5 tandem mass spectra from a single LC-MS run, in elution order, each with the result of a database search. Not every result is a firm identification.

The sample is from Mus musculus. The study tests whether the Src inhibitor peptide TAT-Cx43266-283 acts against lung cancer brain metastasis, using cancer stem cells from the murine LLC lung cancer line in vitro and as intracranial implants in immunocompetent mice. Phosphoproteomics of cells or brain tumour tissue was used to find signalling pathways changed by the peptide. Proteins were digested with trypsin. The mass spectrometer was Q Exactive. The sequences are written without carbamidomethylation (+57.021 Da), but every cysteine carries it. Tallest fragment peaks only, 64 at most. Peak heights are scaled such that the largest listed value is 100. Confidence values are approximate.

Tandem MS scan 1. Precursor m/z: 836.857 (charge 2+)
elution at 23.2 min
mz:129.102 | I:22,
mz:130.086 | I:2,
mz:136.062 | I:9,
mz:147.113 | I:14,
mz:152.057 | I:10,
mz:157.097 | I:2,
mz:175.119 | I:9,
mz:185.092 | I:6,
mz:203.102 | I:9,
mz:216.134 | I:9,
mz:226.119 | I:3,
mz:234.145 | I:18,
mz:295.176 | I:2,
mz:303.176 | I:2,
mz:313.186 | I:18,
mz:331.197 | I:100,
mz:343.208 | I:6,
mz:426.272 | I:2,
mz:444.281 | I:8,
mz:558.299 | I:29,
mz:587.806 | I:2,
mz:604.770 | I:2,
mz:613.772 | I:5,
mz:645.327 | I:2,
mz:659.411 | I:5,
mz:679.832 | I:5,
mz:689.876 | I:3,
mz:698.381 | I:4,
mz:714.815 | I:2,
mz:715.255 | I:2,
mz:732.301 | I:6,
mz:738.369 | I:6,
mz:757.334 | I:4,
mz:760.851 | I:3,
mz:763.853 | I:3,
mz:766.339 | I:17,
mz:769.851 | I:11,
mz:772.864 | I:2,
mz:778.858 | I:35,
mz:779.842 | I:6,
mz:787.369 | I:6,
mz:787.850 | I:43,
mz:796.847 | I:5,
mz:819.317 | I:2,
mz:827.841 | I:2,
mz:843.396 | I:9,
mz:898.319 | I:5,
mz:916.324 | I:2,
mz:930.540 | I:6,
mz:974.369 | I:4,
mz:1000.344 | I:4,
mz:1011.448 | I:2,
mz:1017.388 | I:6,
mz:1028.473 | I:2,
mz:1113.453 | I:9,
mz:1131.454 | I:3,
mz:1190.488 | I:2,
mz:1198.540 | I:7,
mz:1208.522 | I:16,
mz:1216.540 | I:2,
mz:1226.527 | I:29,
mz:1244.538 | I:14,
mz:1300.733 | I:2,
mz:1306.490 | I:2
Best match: ESS(+79.97)DEDRDSKLPSK
Estimated confidence: fairly confident
Other possibilities: none close
Source protein: Rab-like protein 6 (Rabl6, Q5U3K5)
Species: Mus musculus
Interpreted peaks:
331.197 → y(3)
129.102 → y(1)-H2O
234.145 → y(2)
313.186 → y(3)-H2O
147.113 → y(1)
1244.538 → b(11)-H3PO4
216.134 → y(2)-H2O
444.281 → y(4)
930.540 → y(8)
679.832 → y(12)-H3PO4²⁺
659.411 → y(6)
1131.454 → b(10)-H3PO4
130.086 → y(1)-NH3
426.272 → y(4)-H2O
916.324 → b(8)-H3PO4
827.841 → precursor-H2O²⁺
645.327 → y(11)²⁺
714.815 → b(13)-H3PO4²⁺
587.806 → y(10)²⁺

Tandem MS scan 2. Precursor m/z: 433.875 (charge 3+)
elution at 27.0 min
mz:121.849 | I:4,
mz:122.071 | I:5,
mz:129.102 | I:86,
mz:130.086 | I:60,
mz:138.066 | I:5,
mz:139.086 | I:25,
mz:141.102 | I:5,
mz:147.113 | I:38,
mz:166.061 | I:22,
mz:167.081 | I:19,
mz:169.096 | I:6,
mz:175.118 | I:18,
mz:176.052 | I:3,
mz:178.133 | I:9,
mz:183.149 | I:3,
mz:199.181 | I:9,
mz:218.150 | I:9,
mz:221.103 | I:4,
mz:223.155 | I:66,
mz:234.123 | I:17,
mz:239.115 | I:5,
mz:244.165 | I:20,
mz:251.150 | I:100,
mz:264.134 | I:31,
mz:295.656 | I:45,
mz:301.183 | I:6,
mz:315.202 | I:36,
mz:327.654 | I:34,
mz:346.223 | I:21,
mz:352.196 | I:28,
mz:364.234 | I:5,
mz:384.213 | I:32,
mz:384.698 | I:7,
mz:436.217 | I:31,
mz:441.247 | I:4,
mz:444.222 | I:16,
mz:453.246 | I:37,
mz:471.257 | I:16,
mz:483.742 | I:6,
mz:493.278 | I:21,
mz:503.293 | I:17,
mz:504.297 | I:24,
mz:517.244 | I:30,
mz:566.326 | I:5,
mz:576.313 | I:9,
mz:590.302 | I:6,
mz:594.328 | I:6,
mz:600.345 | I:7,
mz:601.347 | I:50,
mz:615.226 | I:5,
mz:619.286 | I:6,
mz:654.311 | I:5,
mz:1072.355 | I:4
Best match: HLLETHSS(+79.97)PAK
Estimated confidence: leaning
Other possibilities: HLLETHS(+79.97)SPAK [doubtful]
Source protein: Aftiphilin (Aftph, Q80WT5)
Species: Mus musculus
Interpreted peaks, assuming the first:
251.150 → b(2)
129.102 → y(1)-H2O
223.155 → a(2)
130.086 → y(1)-NH3
147.113 → y(1)
315.202 → y(3)
346.223 → b(3)-H2O
493.278 → b(4)
444.222 → b(8)-H3PO4²⁺
471.257 → y(5)-H3PO4
218.150 → y(2)
576.313 → b(5)-H2O
594.328 → b(5)
364.234 → b(3)
566.326 → a(5)

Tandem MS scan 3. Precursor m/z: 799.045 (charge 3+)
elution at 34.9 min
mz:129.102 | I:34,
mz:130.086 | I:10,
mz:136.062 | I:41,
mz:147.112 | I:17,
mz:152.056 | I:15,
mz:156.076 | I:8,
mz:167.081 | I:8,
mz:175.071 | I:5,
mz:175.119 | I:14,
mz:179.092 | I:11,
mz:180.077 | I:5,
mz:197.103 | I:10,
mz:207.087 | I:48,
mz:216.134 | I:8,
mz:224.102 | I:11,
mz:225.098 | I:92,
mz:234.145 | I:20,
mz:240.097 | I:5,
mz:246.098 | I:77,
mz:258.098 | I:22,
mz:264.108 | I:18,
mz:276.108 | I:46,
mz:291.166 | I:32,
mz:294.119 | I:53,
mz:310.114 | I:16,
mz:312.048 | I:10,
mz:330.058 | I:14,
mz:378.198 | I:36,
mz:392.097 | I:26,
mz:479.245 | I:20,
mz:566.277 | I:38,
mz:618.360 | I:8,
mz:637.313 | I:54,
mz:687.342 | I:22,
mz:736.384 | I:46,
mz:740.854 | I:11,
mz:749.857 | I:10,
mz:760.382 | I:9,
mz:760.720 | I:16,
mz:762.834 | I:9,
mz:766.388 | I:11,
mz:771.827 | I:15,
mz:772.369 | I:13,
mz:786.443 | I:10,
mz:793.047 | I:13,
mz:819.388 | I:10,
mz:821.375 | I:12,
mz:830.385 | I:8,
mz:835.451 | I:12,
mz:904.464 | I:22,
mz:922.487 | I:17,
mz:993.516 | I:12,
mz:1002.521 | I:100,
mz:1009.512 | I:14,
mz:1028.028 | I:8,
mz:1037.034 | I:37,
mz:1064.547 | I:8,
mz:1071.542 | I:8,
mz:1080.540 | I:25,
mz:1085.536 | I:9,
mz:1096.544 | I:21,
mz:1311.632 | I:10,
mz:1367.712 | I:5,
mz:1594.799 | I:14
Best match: HSS(+79.97)PVGRPSVGSASSSVVASTSGSK
Estimated confidence: confident
Other possibilities: none close
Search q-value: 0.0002
Interpreted peaks:
1002.521 → y(22)²⁺
225.098 → b(2)
637.313 → y(7)
294.119 → b(3)-H3PO4
207.087 → b(2)-H2O
736.384 → y(8)
566.277 → y(6)
1037.034 → y(23)-H3PO4²⁺
378.198 → y(4)
129.102 → y(1)-H2O
291.166 → y(3)
392.097 → b(3)
1080.540 → y(24)-H3PO4²⁺
904.464 → y(20)²⁺
1096.544 → y(12)
234.145 → y(2)
479.245 → y(5)
147.112 → y(1)
922.487 → y(10)
771.827 → b(16)-H2O²⁺
1009.512 → y(11)
1594.799 → y(18)
793.047 → precursor-H2O³⁺
821.375 → b(17)-H2O²⁺
993.516 → y(22)-H2O²⁺
835.451 → y(9)
766.388 → precursor-H3PO4³⁺
740.854 → y(17)-NH3²⁺
130.086 → y(1)-NH3
197.103 → a(2)
1311.632 → y(15)
830.385 → b(17)²⁺
216.134 → y(2)-H2O
175.071 → SS internal

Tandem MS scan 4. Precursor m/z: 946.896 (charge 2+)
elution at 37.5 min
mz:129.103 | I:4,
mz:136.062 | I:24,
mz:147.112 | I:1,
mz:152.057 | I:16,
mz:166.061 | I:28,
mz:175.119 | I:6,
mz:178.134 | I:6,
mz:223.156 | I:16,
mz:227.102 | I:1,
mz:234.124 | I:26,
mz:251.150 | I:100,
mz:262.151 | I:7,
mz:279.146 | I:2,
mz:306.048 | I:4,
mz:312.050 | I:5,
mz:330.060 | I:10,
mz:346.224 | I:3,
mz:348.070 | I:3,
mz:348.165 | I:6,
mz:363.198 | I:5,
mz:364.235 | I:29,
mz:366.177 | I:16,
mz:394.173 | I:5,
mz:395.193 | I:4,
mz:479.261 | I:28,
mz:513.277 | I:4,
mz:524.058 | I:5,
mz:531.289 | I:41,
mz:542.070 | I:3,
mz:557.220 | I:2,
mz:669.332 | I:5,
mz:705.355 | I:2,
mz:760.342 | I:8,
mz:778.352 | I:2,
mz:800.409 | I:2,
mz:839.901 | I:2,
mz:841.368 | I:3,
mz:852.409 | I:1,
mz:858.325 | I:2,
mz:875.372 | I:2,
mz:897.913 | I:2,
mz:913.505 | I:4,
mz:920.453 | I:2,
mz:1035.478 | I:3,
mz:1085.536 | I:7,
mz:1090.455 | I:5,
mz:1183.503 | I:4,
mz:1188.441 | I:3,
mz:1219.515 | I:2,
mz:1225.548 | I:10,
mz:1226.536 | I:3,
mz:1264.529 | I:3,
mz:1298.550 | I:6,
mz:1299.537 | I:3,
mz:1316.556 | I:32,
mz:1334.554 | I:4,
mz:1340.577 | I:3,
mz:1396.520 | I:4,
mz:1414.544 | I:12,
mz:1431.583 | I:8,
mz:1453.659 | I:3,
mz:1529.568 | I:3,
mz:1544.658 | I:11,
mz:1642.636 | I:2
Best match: IHIDPESQDCS(+79.97)PATSR
Estimated confidence: confident
Other possibilities: none close
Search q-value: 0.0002
Source protein: PDZ and LIM domain protein 4 (Pdlim4, P70271)
Species: Mus musculus
Interpreted peaks:
251.150 → b(2)
531.289 → y(5)
1316.556 → y(12)-H3PO4
364.235 → b(3)
479.261 → b(4)
223.156 → a(2)
366.177 → HID internal
1414.544 → y(12)
1544.658 → y(14)-H3PO4
760.342 → y(7)-H3PO4
1431.583 → y(13)-H3PO4
262.151 → y(2)
175.119 → y(1)
363.198 → y(3)
1090.455 → y(10)-H3PO4
1396.520 → y(12)-H2O
513.277 → y(5)-H2O
1264.529 → b(11)-H3PO4
841.368 → y(15)-H3PO4²⁺
1035.478 → b(9)
346.224 → b(3)-H2O
1188.441 → y(10)
1529.568 → y(13)
858.325 → y(7)
1642.636 → y(14)
557.220 → PESQD internal
705.355 → b(6)
1219.515 → y(11)-H3PO4
897.913 → precursor-H3PO4²⁺
920.453 → b(8)
875.372 → y(8)-H3PO4
227.102 → PE internal

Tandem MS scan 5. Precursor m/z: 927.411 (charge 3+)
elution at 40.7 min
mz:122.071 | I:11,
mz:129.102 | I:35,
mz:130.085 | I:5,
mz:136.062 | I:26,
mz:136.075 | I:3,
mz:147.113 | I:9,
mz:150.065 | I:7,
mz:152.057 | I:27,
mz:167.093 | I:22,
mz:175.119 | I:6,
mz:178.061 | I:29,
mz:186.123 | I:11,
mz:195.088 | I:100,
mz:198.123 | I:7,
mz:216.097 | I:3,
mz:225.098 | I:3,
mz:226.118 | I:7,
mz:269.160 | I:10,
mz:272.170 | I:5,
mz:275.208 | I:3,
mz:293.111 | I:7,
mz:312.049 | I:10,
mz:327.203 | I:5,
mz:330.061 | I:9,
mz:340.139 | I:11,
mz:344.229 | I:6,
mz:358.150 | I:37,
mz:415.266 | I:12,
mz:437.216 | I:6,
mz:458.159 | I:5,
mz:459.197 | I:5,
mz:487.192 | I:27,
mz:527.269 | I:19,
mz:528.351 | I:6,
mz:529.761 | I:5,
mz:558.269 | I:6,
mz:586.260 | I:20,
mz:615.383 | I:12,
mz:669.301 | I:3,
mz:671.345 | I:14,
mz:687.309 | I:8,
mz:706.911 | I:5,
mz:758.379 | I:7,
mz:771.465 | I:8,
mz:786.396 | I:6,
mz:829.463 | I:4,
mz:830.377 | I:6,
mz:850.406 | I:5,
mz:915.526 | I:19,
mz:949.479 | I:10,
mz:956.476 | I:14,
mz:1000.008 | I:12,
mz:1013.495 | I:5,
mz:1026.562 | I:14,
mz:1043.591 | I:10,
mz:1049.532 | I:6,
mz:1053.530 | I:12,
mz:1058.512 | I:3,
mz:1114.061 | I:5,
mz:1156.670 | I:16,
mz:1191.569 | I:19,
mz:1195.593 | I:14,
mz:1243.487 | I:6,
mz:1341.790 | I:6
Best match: GHYEVTGS(+79.97)DDEAGKLQGSGVSLAS(+79.97)KK
Estimated confidence: fairly confident
Other possibilities: none close
Source protein: AHNAK nucleoprotein (Ahnak, E9Q616)
Species: Mus musculus
Interpreted peaks:
195.088 → b(2)
358.150 → b(3)
129.102 → y(1)-H2O
487.192 → b(4)
167.093 → a(2)
586.260 → b(5)
915.526 → y(10)-H3PO4
1156.670 → y(12)-H3PO4
956.476 → y(9)
415.266 → y(4)-H3PO4
615.383 → y(6)-H3PO4
186.123 → GK internal
340.139 → b(3)-H2O
1043.591 → y(11)-H3PO4
147.113 → y(1)
687.309 → b(6)
771.465 → y(8)-H3PO4
293.111 → YE internal
1243.487 → b(12)-H3PO4
528.351 → y(5)-H3PO4
344.229 → y(3)-H3PO4
1341.790 → y(14)-H3PO4
558.269 → a(5)
459.197 → a(4)
130.085 → y(1)-NH3
1013.495 → y(10)
706.911 → y(15)-H3PO4²⁺
136.075 → immonium Y
669.301 → b(6)-H2O
275.208 → y(2)